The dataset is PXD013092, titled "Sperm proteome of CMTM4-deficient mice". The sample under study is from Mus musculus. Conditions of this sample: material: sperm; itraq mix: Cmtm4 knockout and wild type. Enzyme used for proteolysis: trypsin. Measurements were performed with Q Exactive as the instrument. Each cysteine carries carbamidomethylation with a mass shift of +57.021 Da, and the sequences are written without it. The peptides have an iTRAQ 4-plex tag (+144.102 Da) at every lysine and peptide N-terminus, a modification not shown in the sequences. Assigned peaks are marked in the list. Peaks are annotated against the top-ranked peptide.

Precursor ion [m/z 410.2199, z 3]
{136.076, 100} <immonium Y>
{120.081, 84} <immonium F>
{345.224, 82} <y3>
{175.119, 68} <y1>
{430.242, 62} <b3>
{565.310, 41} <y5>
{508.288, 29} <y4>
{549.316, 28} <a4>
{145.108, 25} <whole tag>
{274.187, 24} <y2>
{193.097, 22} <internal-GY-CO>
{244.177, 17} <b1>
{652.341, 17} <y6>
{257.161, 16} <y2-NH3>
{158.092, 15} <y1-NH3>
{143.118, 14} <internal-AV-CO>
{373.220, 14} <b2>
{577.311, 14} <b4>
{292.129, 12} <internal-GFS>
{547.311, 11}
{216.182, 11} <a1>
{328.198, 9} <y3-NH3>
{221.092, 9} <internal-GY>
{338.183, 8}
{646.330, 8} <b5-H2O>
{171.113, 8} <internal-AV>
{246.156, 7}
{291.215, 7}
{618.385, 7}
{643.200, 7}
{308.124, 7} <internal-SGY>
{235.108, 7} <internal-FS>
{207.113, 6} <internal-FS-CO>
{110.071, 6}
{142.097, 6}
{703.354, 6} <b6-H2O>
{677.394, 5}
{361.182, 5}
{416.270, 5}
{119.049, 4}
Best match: VEGFSGYAVR 0.99
Modifications: only the fixed ones; Share of listed intensity explained: 90%; Protein: Sperm microtubule inner protein 8 (Spmip8, Q6IMH0); Neutral mass: 1227.638 Da; Stretches of unproven order: none